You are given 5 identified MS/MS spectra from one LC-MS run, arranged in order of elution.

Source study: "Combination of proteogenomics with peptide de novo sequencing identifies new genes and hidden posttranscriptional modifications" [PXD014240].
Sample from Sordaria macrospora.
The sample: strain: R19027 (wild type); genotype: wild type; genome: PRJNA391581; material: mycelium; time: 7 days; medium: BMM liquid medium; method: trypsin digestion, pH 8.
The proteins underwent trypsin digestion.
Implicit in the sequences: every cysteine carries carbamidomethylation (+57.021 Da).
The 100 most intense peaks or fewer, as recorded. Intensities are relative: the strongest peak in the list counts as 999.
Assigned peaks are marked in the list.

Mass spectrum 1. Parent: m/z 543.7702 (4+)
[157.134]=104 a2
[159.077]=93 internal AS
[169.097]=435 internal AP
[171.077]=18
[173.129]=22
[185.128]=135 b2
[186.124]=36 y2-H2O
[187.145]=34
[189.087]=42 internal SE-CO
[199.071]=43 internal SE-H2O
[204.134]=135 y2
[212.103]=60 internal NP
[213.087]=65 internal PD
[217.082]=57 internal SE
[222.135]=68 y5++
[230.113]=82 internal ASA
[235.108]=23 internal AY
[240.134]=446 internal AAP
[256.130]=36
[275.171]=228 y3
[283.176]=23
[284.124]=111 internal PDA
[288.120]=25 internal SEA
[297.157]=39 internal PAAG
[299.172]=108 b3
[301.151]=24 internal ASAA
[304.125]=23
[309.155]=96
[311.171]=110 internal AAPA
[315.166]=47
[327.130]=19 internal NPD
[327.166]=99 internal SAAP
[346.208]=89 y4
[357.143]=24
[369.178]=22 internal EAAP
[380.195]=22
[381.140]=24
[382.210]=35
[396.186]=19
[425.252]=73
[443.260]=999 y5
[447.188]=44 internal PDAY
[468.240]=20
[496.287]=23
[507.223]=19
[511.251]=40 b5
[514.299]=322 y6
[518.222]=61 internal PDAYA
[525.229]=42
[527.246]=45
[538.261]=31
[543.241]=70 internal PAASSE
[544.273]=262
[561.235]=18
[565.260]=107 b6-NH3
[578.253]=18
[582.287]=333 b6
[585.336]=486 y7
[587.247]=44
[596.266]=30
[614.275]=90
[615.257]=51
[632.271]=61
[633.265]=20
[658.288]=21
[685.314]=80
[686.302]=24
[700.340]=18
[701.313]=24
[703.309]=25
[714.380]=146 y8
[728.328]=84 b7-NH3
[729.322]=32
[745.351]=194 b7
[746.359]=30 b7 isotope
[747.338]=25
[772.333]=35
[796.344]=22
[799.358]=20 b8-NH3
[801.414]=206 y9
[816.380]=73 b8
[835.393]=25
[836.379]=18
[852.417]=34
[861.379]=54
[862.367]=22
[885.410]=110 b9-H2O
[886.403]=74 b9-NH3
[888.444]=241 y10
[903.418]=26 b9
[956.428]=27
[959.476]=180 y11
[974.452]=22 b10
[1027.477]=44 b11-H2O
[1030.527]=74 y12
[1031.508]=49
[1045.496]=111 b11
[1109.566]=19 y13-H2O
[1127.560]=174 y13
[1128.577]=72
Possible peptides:
1. IANPDAYASAAPAASSEAAPAAGK | high, 99%
Matched intensity: 79%; Bond coverage: 20 of 23; Residues the ladder does not order: I1-A2, P4-D5, G23-K24

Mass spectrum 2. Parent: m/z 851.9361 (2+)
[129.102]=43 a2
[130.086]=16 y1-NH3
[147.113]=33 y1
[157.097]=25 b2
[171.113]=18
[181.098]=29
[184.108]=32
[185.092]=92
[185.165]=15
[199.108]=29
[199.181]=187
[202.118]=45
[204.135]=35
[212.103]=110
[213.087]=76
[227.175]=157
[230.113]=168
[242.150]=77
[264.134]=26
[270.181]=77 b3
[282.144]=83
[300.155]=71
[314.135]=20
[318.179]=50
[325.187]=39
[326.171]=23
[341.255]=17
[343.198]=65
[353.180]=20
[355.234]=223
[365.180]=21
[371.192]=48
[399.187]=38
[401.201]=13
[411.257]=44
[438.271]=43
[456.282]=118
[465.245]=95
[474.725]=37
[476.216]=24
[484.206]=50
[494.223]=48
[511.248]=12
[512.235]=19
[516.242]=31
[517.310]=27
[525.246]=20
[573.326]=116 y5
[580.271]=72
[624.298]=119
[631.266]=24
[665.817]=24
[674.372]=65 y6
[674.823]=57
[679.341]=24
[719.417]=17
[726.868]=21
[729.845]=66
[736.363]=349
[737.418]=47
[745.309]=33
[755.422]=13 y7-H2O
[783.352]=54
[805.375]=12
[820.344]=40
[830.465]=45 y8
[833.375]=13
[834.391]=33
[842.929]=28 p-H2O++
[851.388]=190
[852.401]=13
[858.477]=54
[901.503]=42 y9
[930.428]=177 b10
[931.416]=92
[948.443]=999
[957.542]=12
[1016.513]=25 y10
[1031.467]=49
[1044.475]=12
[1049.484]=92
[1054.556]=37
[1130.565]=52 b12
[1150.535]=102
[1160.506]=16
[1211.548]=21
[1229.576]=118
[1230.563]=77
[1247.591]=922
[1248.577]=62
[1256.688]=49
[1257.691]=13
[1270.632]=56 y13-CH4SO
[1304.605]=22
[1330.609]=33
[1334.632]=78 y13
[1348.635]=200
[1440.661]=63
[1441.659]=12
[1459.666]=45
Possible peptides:
1. VGLVGM[+15.9949]NDAGVTPTDLK | fairly high, 90%
Matched intensity: 12%; Bond coverage: 10 of 16; Residues the ladder does not order: V1-G2, G5-N7, P13-L16
Likely co-fragmented peptide: ILQTPTTPNGVDFNGK (2+, m/z 851.44): y2 204.135, b2 227.175, y3 318.179, b3 355.234, b4 456.282, y4 465.245, y5 580.271, y6 679.341, y7 736.363

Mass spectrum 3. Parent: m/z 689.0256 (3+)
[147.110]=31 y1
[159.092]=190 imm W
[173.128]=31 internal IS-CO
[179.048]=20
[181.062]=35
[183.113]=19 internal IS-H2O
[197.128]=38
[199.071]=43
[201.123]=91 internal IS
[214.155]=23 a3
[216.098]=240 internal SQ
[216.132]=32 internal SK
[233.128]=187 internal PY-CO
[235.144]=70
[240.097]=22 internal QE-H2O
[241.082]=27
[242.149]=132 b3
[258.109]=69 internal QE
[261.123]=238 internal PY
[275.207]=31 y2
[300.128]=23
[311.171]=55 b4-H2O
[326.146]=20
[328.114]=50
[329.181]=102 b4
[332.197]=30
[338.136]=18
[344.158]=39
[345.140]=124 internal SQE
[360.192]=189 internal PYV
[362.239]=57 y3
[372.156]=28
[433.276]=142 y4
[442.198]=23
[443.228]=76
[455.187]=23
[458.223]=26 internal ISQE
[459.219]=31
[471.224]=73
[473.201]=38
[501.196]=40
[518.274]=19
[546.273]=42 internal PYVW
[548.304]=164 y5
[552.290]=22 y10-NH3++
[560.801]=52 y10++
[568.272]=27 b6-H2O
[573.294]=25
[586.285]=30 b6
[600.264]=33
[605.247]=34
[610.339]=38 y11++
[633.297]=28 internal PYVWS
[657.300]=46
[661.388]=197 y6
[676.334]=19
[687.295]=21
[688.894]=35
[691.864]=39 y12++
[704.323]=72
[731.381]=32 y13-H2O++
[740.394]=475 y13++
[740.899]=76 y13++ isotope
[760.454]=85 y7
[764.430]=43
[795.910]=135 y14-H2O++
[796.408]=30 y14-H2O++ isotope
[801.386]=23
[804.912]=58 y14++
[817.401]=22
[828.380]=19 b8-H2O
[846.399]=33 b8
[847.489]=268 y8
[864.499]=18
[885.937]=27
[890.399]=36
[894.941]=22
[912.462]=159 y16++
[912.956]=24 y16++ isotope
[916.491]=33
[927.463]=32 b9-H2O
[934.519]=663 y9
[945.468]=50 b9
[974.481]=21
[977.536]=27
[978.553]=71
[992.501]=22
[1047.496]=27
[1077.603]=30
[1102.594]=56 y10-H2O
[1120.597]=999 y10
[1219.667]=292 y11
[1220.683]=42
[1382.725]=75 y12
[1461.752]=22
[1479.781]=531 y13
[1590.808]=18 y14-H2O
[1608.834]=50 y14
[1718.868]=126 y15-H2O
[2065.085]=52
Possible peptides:
1. GAISQEPYVWSSVIDASKK | high, 99%
Matched intensity: 81%; Bond coverage: 16 of 18; Residues the ladder does not order: G1-I3

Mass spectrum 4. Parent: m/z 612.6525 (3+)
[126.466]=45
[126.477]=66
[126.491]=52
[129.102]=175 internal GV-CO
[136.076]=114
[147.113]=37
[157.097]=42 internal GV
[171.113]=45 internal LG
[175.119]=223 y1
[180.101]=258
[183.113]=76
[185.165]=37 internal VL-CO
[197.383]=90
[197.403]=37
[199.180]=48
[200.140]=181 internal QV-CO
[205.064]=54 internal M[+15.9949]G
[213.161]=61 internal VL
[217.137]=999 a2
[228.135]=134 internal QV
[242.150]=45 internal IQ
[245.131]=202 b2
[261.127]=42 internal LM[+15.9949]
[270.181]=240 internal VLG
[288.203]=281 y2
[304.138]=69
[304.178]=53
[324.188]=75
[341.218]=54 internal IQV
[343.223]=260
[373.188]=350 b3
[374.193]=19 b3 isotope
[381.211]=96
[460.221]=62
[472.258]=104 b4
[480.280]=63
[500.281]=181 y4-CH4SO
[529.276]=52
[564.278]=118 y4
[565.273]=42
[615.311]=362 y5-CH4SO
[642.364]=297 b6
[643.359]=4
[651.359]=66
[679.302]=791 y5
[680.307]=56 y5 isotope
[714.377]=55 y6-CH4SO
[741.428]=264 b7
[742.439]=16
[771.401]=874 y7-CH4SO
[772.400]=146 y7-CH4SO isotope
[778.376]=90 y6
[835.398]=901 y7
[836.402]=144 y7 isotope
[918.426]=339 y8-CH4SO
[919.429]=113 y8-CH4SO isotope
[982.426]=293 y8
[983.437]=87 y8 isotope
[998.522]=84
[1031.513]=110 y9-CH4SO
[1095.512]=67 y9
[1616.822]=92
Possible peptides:
1. MIQVLGVLM[+15.9949]GVDM[+15.9949]ELR | high, 99%
Matched intensity: 82%; Bond coverage: 12 of 15; Residues the ladder does not order: M1-I2, L5-G6, M13-E14

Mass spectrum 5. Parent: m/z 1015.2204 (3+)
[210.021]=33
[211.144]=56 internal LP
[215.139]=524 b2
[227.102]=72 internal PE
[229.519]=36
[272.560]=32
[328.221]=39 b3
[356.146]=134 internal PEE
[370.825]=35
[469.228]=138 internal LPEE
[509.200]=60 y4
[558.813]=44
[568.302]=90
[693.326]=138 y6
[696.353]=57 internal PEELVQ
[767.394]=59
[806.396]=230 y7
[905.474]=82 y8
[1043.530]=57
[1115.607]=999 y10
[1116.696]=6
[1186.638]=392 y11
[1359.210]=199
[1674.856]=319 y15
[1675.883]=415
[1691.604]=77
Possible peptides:
1. TILPEELVQAFKPDYIAPLVLALCSDK | fairly high, 90%
Matched intensity: 75%; Bond coverage: 9 of 26; Residues the ladder does not order: T1-I2, P4-K12, P13-I16, P18-L19, A22-L23, C24-K27